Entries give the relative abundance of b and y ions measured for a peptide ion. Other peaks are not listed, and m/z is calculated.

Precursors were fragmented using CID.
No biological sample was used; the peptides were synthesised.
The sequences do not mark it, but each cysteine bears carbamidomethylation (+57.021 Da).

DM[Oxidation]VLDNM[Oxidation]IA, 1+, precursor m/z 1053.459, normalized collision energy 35
> 362.138;1 (b3)
> 464.217;1 (y4)
> 475.222;2 (b4)
> 579.244;4 (y5)
> 590.249;3 (b5)
> 692.328;11 (y6)
> 704.292;6 (b6)
> 791.397;10 (y7)
> 851.327;39 (b7)
> 938.432;3 (y8)
> 964.411;100 (b8)

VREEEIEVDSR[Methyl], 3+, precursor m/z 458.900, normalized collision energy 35
> 189.135;3 (y1)
> 245.635;23 (y4^2)
> 256.177;2 (b2)
> 257.635;1 (b4^2)
> 276.167;16 (y2)
> 310.156;16 (y5^2)
> 322.156;5 (b5^2)
> 366.698;14 (y6^2)
> 378.698;39 (b6^2)
> 385.219;4 (b3)
> 391.194;59 (y3)
> 431.219;9 (y7^2)
> 443.219;100 (b7^2)
> 490.262;63 (y4)
> 492.753;53 (b8^2)
> 514.262;2 (b4)
> 550.267;11 (b9^2)
> 593.783;3 (b10^2)
> 619.305;39 (y5)
> 638.312;2 (y10^2)
> 643.305;28 (b5)
> 732.389;2 (y6)
> 756.389;23 (b6)
> 885.431;16 (b7)

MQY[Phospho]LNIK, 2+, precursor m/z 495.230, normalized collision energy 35
> 147.113;1 (y1)
> 260.106;19 (b2)
> 374.240;3 (y3)
> 429.710;19 (y6^2)
> 487.324;13 (y4)
> 503.136;4 (b3)
> 616.220;2 (b4)
> 730.263;100 (b5)
> 843.347;6 (b6)
> 858.412;21 (y6)

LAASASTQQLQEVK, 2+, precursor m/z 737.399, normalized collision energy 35
> 246.181;11 (y2)
> 256.166;4 (b3)
> 343.198;9 (b4)
> 375.224;36 (y3)
> 414.235;22 (b5)
> 487.269;2 (y8^2)
> 501.267;7 (b6)
> 503.282;52 (y4)
> 530.785;6 (y9^2)
> 566.304;12 (y10^2)
> 602.314;6 (b7)
> 609.820;7 (y11^2)
> 616.366;40 (y5)
> 645.338;39 (y12^2)
> 680.857;7 (y13^2)
> 730.373;8 (b8)
> 744.425;14 (y6)
> 858.432;12 (b9)
> 872.484;39 (y7)
> 971.516;28 (b10)
> 973.531;48 (y8)
> 1060.563;100 (y9)
> 1099.574;37 (b11)
> 1131.600;24 (y10)
> 1218.632;16 (y11)
> 1228.617;22 (b12)
> 1289.670;4 (y12)
> 1327.685;54 (b13)

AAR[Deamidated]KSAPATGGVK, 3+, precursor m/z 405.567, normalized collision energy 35
> 143.081;7 (b2)
> 147.113;3 (y1)
> 231.140;5 (y5^2)
> 258.150;2 (b5^2)
> 293.669;10 (b6^2)
> 300.167;8 (b3)
> 303.203;2 (y3)
> 315.184;100 (y7^2)
> 342.195;5 (b7^2)
> 350.703;4 (y8^2)
> 360.224;10 (y4)
> 377.714;5 (b8^2)
> 394.219;60 (y9^2)
> 428.262;4 (b4)
> 456.749;4 (b10^2)
> 458.267;32 (y10^2)
> 461.272;13 (y5)
> 485.259;2 (b11^2)
> 515.294;27 (b5)
> 532.309;12 (y6)
> 534.793;4 (b12^2)
> 536.809;49 (y11^2)
> 572.328;7 (y12^2)
> 586.331;27 (b6)
> 629.362;26 (y7)

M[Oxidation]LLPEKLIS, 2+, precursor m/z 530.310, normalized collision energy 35
> 219.134;3 (y2)
> 230.660;2 (y4^2)
> 261.127;19 (b2)
> 295.181;8 (y5^2)
> 332.218;1 (y3)
> 343.708;2 (y6^2)
> 364.704;2 (b6^2)
> 374.211;48 (b3)
> 400.250;2 (y7^2)
> 421.246;28 (b7^2)
> 460.313;2 (y4)
> 471.264;2 (b4)
> 477.788;100 (b8^2)
> 600.306;10 (b5)
> 686.408;61 (y6)
> 728.401;5 (b6)
> 799.492;10 (y7)
> 841.485;44 (b7)
> 954.569;9 (b8)

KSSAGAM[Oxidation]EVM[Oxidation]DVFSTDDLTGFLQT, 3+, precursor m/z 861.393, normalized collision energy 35
> 248.124;1 (y2)
> 361.208;5 (y3)
> 374.203;3 (b4)
> 389.674;3 (b8^2)
> 431.225;2 (b5)
> 439.208;2 (b9^2)
> 502.262;6 (b6)
> 508.277;4 (y4)
> 512.726;4 (b10^2)
> 565.298;6 (y5)
> 570.239;8 (b11^2)
> 619.773;45 (b12^2)
> 649.297;14 (b7)
> 666.346;12 (y6)
> 693.307;46 (b13^2)
> 736.823;13 (b14^2)
> 778.340;25 (b8)
> 779.430;42 (y7)
> 787.347;18 (b15^2)
> 844.861;28 (b16^2)
> 877.408;13 (b9)
> 894.457;8 (y8)
> 958.916;40 (b18^2)
> 1009.484;60 (y9)
> 1024.444;7 (b10)
> 1037.951;25 (b20^2)
> 1110.531;16 (y10)
> 1111.485;100 (b21^2)
> 1139.471;3 (b11)
> 1168.027;54 (b22^2)
> 1197.563;23 (y11)
> 1232.056;19 (b23^2)
> 1238.539;9 (b12)
> 1344.632;16 (y12)
> 1385.608;3 (b13)
> 1558.727;1 (y14)

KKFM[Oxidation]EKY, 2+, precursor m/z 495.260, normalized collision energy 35
> 182.081;9 (y1)
> 257.197;7 (b2)
> 310.176;9 (y2)
> 367.165;5 (y5^2)
> 404.266;9 (b3)
> 404.723;100 (b6^2)
> 431.212;21 (y6^2)
> 439.219;3 (y3)
> 551.301;5 (b4)
> 680.344;16 (b5)
> 733.323;23 (y5)
> 808.439;7 (b6)
> 861.417;23 (y6)

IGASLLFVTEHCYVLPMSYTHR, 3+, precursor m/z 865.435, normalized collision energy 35
> 329.182;2 (b4)
> 397.684;2 (y6^2)
> 413.226;2 (y3)
> 442.266;4 (b5)
> 446.211;22 (y7^2)
> 502.753;12 (y8^2)
> 552.287;1 (y9^2)
> 555.350;3 (b6)
> 576.289;5 (y4)
> 663.321;12 (y5)
> 664.837;6 (b12^2)
> 702.419;3 (b7)
> 713.834;3 (y11^2)
> 746.369;16 (b13^2)
> 782.363;13 (y12^2)
> 794.361;9 (y6)
> 795.903;33 (b14^2)
> 801.487;4 (b8)
> 846.885;4 (y13^2)
> 852.445;8 (b15^2)
> 891.414;100 (y7)
> 897.409;20 (y14^2)
> 946.943;23 (y15^2)
> 1004.498;28 (y8)
> 1020.477;58 (y16^2)
> 1031.577;1 (b10)
> 1077.019;48 (y17^2)
> 1103.567;8 (y9)
> 1133.561;12 (y18^2)
> 1168.636;3 (b11)
> 1177.077;10 (y19^2)
> 1210.593;3 (b21^2)
> 1212.596;5 (y20^2)
> 1241.106;11 (y21^2)
> 1266.630;2 (y10)
> 1328.667;2 (b12)
> 1491.730;2 (b13)
> 1590.798;7 (b14)
> 1703.883;10 (b15)

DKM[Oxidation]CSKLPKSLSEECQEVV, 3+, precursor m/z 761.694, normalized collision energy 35
> 440.207;2 (b7^2)
> 552.781;5 (b9^2)
> 652.839;14 (b11^2)
> 696.355;7 (b12^2)
> 702.837;7 (y12^2)
> 825.397;14 (b14^2)
> 879.406;5 (b7)
> 905.413;12 (b15^2)
> 969.442;21 (b16^2)
> 1020.476;7 (y17^2)
> 1033.963;100 (b17^2)
> 1083.497;28 (b18^2)
> 1084.523;9 (y18^2)

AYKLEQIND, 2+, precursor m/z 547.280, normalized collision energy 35
> 235.108;11 (b2)
> 248.088;29 (y2)
> 361.172;16 (y3)
> 363.203;13 (b3)
> 367.198;1 (b6^2)
> 423.740;15 (b7^2)
> 430.230;6 (y7^2)
> 476.287;30 (b4)
> 480.761;100 (b8^2)
> 489.230;71 (y4)
> 511.761;15 (y8^2)
> 605.329;70 (b5)
> 618.273;10 (y5)
> 731.357;43 (y6)
> 733.388;44 (b6)
> 846.472;89 (b7)
> 859.452;29 (y7)
> 960.515;7 (b8)

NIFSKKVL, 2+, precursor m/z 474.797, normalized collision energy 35
> 228.134;23 (b2)
> 231.170;7 (y2)
> 287.700;1 (y5^2)
> 359.265;8 (y3)
> 361.234;20 (y6^2)
> 375.203;12 (b3)
> 409.250;42 (b7^2)
> 417.776;8 (y7^2)
> 462.235;6 (b4)
> 487.360;5 (y4)
> 574.392;19 (y5)
> 590.330;27 (b5)
> 718.425;10 (b6)
> 721.461;100 (y6)
> 817.493;4 (b7)

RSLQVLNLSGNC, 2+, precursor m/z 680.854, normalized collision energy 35
> 293.091;11 (y2)
> 349.221;4 (b6^2)
> 350.113;16 (y3)
> 357.224;6 (b3)
> 406.243;3 (b7^2)
> 437.145;64 (y4)
> 462.785;2 (b8^2)
> 485.283;22 (b4)
> 506.301;5 (b9^2)
> 534.812;9 (b10^2)
> 550.229;38 (y5)
> 584.352;65 (b5)
> 591.833;40 (b11^2)
> 664.272;97 (y6)
> 697.436;100 (b6)
> 777.356;35 (y7)
> 811.478;51 (b7)
> 876.424;21 (y8)
> 924.562;98 (b8)
> 1004.483;6 (y9)
> 1011.595;45 (b9)
> 1068.616;20 (b10)
> 1182.659;23 (b11)